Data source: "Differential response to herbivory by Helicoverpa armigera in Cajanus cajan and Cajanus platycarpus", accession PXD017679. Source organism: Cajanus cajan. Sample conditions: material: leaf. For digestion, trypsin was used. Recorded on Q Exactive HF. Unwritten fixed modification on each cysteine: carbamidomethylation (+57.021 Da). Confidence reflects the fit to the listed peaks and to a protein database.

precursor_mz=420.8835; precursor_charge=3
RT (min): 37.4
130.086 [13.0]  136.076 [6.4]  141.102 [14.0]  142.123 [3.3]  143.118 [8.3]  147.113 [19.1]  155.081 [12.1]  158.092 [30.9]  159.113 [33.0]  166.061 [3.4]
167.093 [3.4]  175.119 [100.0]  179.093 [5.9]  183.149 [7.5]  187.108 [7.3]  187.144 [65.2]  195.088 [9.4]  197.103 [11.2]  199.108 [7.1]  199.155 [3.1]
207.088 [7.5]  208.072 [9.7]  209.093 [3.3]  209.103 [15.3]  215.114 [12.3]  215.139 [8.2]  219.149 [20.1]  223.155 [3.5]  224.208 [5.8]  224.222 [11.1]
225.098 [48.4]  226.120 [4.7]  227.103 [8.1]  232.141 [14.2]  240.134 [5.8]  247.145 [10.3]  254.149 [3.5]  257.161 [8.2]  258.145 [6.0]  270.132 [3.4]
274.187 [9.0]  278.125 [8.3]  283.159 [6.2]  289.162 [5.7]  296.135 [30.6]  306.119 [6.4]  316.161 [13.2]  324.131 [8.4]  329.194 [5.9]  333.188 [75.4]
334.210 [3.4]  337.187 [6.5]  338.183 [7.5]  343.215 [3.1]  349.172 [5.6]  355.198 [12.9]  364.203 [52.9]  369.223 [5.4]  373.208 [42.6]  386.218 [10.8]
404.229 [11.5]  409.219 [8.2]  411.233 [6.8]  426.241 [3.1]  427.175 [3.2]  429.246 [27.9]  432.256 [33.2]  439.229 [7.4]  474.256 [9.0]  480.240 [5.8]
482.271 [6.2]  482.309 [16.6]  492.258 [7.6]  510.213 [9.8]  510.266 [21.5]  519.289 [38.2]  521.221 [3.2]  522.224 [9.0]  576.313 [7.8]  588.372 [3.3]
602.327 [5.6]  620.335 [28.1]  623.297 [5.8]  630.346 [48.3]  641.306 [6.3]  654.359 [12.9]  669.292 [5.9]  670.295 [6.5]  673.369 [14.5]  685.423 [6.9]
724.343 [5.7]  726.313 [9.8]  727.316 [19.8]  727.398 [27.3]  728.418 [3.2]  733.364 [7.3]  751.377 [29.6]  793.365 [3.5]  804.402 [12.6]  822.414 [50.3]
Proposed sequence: TLSHAMTSVTGR
Reliability: confident, 99%
Mods: none
Precursor mass error: -0.4 ppm
Bonds covered: 10 of 11
Source protein: peptidylprolyl isomerase (KK1_014923, A0A151SXG8)
Precursor neutral mass: 1259.629 Da
Order taken from the database: T1-L2
Annotated peaks: 175.12 [y1], 232.14 [y2], 333.19 [y3], 432.26 [y4], 519.29 [y5], 620.34 [y6], 751.38 [y7], 822.41 [y8], 480.24 [y9²⁺], 215.14 [b2], 439.23 [b4], 510.27 [b5], 641.31 [b6], 158.09 [y1-NH3], 215.11 [y2-NH3], 316.16 [y3-NH3], 602.33 [y6-H2O], 733.36 [y7-H2O], 804.40 [y8-H2O], 492.26 [b5-H2O], 623.30 [b6-H2O], 724.34 [b7-H2O], 187.14 [a2], 411.23 [a4], 482.27 [a5], 159.11 [int(SV-CO)], 187.11 [int(SV)], 197.10 [int(SH-CO)], 207.09 [int(SH-H2O)], 209.10 [int(HA)], 225.10 [int(SH)], 240.13 [int(VTG-H2O)], 258.15 [int(VTG)], 278.13 [int(SHA-H2O)], 296.14 [int(SHA)], 338.18 [int(LSH)], 409.22 [int(LSHA)], 427.18 [int(SHAM)]